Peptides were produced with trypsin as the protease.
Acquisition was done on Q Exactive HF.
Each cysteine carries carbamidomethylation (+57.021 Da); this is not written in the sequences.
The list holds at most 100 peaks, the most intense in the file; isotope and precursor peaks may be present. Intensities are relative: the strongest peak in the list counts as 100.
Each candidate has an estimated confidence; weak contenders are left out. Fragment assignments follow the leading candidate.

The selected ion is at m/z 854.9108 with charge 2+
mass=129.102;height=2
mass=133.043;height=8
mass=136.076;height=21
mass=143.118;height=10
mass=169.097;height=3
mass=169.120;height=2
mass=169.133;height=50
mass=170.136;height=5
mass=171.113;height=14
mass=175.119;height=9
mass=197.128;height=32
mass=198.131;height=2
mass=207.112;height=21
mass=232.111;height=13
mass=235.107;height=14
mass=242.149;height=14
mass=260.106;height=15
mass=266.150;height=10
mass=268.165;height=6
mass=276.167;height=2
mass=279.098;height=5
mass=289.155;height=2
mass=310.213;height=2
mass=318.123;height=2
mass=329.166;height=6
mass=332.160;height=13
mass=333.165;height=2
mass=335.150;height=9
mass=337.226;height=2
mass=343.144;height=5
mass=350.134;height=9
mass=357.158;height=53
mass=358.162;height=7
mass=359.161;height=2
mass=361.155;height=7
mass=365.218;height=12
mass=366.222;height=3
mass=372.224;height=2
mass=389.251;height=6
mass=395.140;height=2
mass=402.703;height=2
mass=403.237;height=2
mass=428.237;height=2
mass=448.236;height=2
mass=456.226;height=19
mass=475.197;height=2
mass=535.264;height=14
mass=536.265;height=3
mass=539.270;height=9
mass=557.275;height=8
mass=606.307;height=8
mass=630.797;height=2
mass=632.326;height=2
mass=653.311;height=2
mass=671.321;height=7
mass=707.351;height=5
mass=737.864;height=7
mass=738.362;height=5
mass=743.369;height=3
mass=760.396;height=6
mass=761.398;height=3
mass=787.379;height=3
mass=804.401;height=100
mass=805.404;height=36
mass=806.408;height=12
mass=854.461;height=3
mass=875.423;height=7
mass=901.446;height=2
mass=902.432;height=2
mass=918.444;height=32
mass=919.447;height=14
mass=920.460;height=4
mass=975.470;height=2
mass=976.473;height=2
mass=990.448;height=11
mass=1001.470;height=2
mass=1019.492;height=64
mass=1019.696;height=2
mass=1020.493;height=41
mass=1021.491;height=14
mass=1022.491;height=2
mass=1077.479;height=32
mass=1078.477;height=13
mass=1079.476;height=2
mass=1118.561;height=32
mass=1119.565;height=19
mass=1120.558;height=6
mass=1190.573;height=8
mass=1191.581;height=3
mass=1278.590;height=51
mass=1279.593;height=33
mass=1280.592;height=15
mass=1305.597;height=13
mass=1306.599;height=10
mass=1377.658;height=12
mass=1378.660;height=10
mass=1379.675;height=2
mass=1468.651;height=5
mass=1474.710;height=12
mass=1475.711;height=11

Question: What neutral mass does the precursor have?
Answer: 1707.807 Da, from (m/z − 1.00728) × 2.

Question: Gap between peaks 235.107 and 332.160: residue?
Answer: Delta = 97.053; match: proline (P) (residue mass 97.053).

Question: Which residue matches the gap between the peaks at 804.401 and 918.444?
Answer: For a gap of 114.043, the match is asparagine (N), with residue mass 114.043.

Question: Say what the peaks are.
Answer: 175.119 is y1 +R, 335.150 is y2 +C, 448.236 is y3 +I, 535.264 is y4 +S, 606.307 is y5 +A, 707.351 is y6 +T, 804.401 is y7 +P, 402.703 is y7^2+, 918.444 is y8 +N, 1019.492 is y9 +T, 1118.561 is y10 +V, 1278.590 is y11 +C, 1377.658 is y12 +V, 1474.710 is y13 +P, 737.864 is y13^2+, 235.107 is b2 +YA, 332.160 is b3 +P, 318.123 is y2-17, 787.379 is y7-17, 630.797 is y11-18^2+, 207.112 is a2, 169.097 is AP internal, 169.133 is PV-28 internal, 197.128 is PV internal, 232.111 is VC-28 internal, 260.106 is VC internal, 268.165 is APV internal, 343.144 is CVT-18 internal, 357.158 is PVC internal, 361.155 is CVT internal, 456.226 is PVCV internal, 475.197 is CVTN internal, 557.275 is PVCVT internal, 671.321 is PVCVTN internal, 133.043 is imm C(cam), 136.076 is imm Y, 170.136 is PV-28 internal isotope, 198.131 is PV internal isotope, 333.165 is b3 isotope, 358.162 is PVC internal isotope, 536.265 is y4 isotope, 738.362 is y13^2+ isotope, 805.404 is y7 isotope, 806.408 is y7 2nd isotope, 919.447 is y8 isotope, 1020.493 is y9 isotope, 1021.491 is y9 2nd isotope, 1022.491 is y9 3rd isotope, 1119.565 is y10 isotope, 1279.593 is y11 isotope, 1280.592 is y11 2nd isotope, 1378.660 is y12 isotope, 1379.675 is y12 2nd isotope, 1475.711 is y13 isotope

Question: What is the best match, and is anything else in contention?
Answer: YAPVCVTNPTASICR
Reliability: secure, 99%
Close rivals: none
Likely interfering peptide: GLAYDISDDQQDITR/2 at m/z 855.40, with 171.113 is b2, 242.149 is b3, 276.167 is y2, 389.251 is y3, 760.396 is y6, 875.423 is y7, 990.448 is y8, 1077.479 is y9, 1305.597 is y11, 1468.651 is y12